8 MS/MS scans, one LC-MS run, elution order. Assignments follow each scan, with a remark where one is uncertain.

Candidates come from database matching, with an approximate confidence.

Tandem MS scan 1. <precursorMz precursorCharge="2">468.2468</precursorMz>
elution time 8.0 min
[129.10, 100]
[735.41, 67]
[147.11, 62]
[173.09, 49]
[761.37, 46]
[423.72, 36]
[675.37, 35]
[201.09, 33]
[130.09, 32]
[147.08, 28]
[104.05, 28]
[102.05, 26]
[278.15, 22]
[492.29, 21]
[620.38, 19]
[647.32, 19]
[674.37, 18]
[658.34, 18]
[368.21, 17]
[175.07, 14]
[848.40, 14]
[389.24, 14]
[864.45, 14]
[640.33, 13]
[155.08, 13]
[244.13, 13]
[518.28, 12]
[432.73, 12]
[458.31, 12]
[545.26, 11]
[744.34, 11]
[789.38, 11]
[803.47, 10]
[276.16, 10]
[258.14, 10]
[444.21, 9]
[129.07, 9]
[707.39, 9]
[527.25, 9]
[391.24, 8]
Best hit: AEDKTIMK
Match confidence: high
Modifications: none
Precursor mass error: -0.3 ppm
Bonds covered: 7 of 7
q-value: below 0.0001
Fragment matches: 129.10 -> y1-H2O | 735.41 -> y6 | 147.11 -> y1 | 173.09 -> a2 | 423.72 -> y7-H2O 2+ | 201.09 -> b2 | 130.09 -> y1-NH3 | 104.05 -> imm. M | 102.05 -> imm. E | 278.15 -> y2 | 492.29 -> y4 | 620.38 -> y5 | 658.34 -> b6 | 368.21 -> y6 2+ | 864.45 -> y7 | 640.33 -> b6-H2O | 244.13 -> internal DK | 432.73 -> y7 2+ | 545.26 -> b5 | 789.38 -> b7 | 444.21 -> b4 | 527.25 -> b5-H2O | 391.24 -> y3
Likely also present: SSNEELEK, 2+, precursor 468.22. Ions: 175.07 -> b2 | 276.16 -> y2 | 389.24 -> y3 | 518.28 -> y4 | 647.32 -> y5 | 761.37 -> y6 | 848.40 -> y7

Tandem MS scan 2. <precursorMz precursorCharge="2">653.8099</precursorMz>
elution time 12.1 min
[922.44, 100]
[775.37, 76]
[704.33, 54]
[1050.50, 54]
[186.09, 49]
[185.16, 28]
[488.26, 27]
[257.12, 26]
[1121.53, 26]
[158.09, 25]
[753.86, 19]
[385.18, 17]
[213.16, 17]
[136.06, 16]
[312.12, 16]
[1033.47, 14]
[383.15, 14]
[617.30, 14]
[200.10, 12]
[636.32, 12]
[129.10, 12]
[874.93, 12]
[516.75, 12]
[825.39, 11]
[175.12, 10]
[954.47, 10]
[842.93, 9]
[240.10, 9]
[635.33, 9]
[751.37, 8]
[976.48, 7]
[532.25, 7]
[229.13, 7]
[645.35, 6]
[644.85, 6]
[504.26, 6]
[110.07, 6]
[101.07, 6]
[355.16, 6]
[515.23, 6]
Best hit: NAAQFASEGQQR
Match confidence: high
Modifications: none
Precursor mass error: -0.7 ppm
Bonds covered: 8 of 11
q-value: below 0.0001
Fragment matches: 922.44 -> y8 | 775.37 -> y7 | 704.33 -> y6 | 1050.50 -> y9 | 186.09 -> b2 | 488.26 -> y4 | 257.12 -> b3 | 1121.53 -> y10 | 158.09 -> a2 | 385.18 -> b4 | 1033.47 -> y9-NH3 | 617.30 -> y5 | 200.10 -> internal AQ | 516.75 -> y9-H2O 2+ | 175.12 -> y1 | 240.10 -> b3-NH3 | 532.25 -> b5 | 229.13 -> a3 | 101.07 -> imm. Q | 515.23 -> b5-NH3

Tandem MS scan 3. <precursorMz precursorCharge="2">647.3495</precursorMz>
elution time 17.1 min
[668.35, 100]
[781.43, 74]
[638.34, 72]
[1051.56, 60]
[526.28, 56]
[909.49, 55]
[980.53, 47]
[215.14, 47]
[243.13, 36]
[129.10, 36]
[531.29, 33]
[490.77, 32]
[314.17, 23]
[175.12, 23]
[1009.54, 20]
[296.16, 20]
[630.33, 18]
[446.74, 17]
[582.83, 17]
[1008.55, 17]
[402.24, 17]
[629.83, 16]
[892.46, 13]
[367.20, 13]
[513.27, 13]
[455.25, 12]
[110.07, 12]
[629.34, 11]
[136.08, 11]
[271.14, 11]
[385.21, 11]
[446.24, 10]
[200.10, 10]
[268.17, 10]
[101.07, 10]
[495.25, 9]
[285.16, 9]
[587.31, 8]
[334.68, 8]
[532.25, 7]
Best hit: ELAAQIHENIR
Match confidence: high
Modifications: none
Precursor mass error: +0.6 ppm
Bonds covered: 9 of 10
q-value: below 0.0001
Fragment matches: 668.35 -> y5 | 781.43 -> y6 | 638.34 -> p-H2O 2+ | 1051.56 -> y9 | 526.28 -> y9 2+ | 909.49 -> y7 | 980.53 -> y8 | 215.14 -> a2 | 243.13 -> b2 | 531.29 -> y4 | 490.77 -> y8 2+ | 314.17 -> b3 | 175.12 -> y1 | 296.16 -> b3-H2O | 446.74 -> b8 2+ | 582.83 -> y10 2+ | 402.24 -> y3 | 892.46 -> b8 | 367.20 -> b4-H2O | 513.27 -> b5 | 455.25 -> y7 2+ | 110.07 -> imm. H | 271.14 -> internal AAQ | 385.21 -> b4 | 446.24 -> y7-H2O 2+ | 200.10 -> internal AQ | 101.07 -> imm. Q | 495.25 -> b5-H2O | 334.68 -> y5 2+

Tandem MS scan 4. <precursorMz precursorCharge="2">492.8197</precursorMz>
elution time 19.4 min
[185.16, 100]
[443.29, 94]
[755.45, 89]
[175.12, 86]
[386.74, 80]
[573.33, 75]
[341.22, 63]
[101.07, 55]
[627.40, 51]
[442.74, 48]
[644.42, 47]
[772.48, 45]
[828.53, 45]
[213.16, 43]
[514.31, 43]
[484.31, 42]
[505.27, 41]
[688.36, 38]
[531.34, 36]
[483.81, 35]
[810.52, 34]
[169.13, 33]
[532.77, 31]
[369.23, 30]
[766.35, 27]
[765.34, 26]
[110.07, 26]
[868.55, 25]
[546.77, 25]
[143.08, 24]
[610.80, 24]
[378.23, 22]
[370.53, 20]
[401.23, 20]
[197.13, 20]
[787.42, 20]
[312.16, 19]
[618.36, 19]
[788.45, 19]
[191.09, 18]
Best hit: VLQILSRR
Match confidence: high
Modifications: none
Precursor mass error: +0.9 ppm
Bonds covered: 4 of 7
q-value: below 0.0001
Fragment matches: 185.16 -> a2 | 755.45 -> y6-NH3 | 175.12 -> y1 | 386.74 -> y6 2+ | 341.22 -> b3 | 101.07 -> imm. Q | 627.40 -> y5-NH3 | 644.42 -> y5 | 772.48 -> y6 | 213.16 -> b2 | 514.31 -> y4-NH3 | 484.31 -> p-NH3 2+ | 531.34 -> y4 | 483.81 -> p-H2O 2+ | 810.52 -> b7 | 868.55 -> y7-NH3 | 378.23 -> y6-NH3 2+ | 401.23 -> y3-NH3

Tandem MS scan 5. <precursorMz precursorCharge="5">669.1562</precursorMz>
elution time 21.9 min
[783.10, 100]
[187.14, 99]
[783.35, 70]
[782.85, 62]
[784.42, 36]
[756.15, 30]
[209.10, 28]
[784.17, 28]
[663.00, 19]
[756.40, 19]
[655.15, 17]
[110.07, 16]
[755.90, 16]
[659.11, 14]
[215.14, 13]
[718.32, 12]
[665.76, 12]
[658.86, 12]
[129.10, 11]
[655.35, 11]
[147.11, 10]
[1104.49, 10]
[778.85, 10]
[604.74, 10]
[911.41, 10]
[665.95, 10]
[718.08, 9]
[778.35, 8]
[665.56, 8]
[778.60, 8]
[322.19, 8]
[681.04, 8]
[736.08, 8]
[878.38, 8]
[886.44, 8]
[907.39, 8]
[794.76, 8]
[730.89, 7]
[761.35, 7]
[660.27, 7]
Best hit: AHLTATDLHEHRLPTLKENLDRQGSSFVR
Match confidence: low
Fragment matches: 209.10 -> b2 | 110.07 -> imm. H | 665.76 -> p-NH3 5+ | 665.95 -> p-NH3 5+ 13C | 665.56 -> p-H2O 5+ | 322.19 -> b3 | 794.76 -> y20 3+

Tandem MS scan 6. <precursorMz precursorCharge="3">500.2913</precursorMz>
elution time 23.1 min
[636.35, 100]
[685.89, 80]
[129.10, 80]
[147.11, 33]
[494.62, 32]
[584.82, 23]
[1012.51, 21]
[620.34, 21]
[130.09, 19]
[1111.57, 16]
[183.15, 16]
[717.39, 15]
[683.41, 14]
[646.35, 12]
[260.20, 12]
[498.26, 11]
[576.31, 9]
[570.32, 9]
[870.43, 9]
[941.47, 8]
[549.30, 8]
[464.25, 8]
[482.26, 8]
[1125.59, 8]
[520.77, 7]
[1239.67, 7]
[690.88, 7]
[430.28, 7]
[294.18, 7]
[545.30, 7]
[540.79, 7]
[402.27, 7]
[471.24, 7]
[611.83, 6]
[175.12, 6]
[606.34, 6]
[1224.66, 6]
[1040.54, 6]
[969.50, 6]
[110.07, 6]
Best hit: KVGALRDEVEAAIK
Match confidence: fairly high
Modifications: none
Precursor mass error: +0.4 ppm
Bonds covered: 6 of 13
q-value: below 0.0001
Fragment matches: 636.35 -> y12 2+ | 685.89 -> y13 2+ | 129.10 -> y1-H2O | 147.11 -> y1 | 494.62 -> p-NH3 3+ | 584.82 -> b11 2+ | 620.34 -> b12 2+ | 130.09 -> y1-NH3 | 260.20 -> y2 | 576.31 -> b11-NH3 2+ | 549.30 -> b10 2+ | 1239.67 -> b12 | 540.79 -> b10-NH3 2+ | 402.27 -> y4 | 611.83 -> b12-NH3 2+
Likely also present: SGKTPVLVATDIAAR, 3+, precursor 500.29. Ions: 175.12 -> y1 | 430.28 -> y4 | 545.30 -> y5 | 570.32 -> b6 | 646.35 -> y6 | 683.41 -> b7 | 717.39 -> y7

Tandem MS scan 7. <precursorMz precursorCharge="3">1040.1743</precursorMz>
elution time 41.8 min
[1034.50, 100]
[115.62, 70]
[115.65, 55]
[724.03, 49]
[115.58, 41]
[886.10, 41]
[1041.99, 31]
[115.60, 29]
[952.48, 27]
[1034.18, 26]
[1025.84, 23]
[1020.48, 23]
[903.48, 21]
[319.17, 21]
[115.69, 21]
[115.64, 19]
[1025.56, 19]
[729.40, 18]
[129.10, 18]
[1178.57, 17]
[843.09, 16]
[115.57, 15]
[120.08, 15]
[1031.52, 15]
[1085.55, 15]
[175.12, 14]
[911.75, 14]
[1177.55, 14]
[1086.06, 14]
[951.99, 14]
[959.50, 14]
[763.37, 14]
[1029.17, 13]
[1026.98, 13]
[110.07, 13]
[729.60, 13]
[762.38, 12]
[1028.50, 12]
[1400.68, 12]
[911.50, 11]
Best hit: VFTDELEDLARTQIRDVCNHPAFEGSR
Match confidence: low
Fragment matches: 1034.50 -> p-NH3 3+ | 952.48 -> b16 2+ 13C | 1034.18 -> p-H2O 3+ | 1020.48 -> y18-NH3 2+ | 319.17 -> y3 | 1178.57 -> b20 2+ | 120.08 -> imm. F | 1085.55 -> y19 2+ | 175.12 -> y1 | 951.99 -> b16 2+ | 763.37 -> y7 | 110.07 -> imm. H | 1400.68 -> b24 2+

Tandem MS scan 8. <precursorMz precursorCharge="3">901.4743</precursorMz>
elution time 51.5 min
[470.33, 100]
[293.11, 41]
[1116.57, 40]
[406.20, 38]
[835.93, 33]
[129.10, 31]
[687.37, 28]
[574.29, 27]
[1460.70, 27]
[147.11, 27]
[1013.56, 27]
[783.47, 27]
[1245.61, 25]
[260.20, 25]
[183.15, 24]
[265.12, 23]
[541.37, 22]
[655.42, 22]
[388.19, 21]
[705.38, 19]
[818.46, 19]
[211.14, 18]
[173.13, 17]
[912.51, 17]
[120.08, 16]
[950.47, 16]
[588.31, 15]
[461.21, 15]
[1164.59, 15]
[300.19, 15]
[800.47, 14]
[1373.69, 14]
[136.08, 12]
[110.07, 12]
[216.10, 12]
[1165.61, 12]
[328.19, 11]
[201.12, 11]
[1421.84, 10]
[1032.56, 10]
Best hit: EYLLSVLVDPISQECTEQNAPILK
Match confidence: high
Modifications: none
Precursor mass error: +4.7 ppm
Bonds covered: 17 of 23
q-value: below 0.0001
Fragment matches: 470.33 -> y4 | 293.11 -> b2 | 1116.57 -> y10 | 406.20 -> b3 | 835.93 -> y15 2+ | 129.10 -> y1-H2O | 687.37 -> b6-H2O | 1460.70 -> y13 | 147.11 -> y1 | 1013.56 -> y9 | 783.47 -> y7 | 1245.61 -> y11 | 260.20 -> y2 | 183.15 -> internal PI-CO | 265.12 -> a2 | 541.37 -> y5 | 655.42 -> y6 | 388.19 -> b3-H2O | 705.38 -> b6 | 818.46 -> b7 | 211.14 -> internal PI | 173.13 -> internal LS-CO | 912.51 -> y8 | 588.31 -> b5-H2O | 300.19 -> internal LSV | 800.47 -> b7-H2O | 1373.69 -> y12 | 136.08 -> imm. Y | 216.10 -> internal SQ | 328.19 -> internal LVD | 201.12 -> internal LS | 1032.56 -> b9

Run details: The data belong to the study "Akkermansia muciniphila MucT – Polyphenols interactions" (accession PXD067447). organism=Akkermansia muciniphila ATCC BAA-835. Sample conditions: strain: MucT (ATCC BAA-835); material: cells; medium: basal medium; treatment: vehicle control; time: 12 h. Digestion protease: trypsin. Acquired on Orbitrap Exploris 480 with HCD.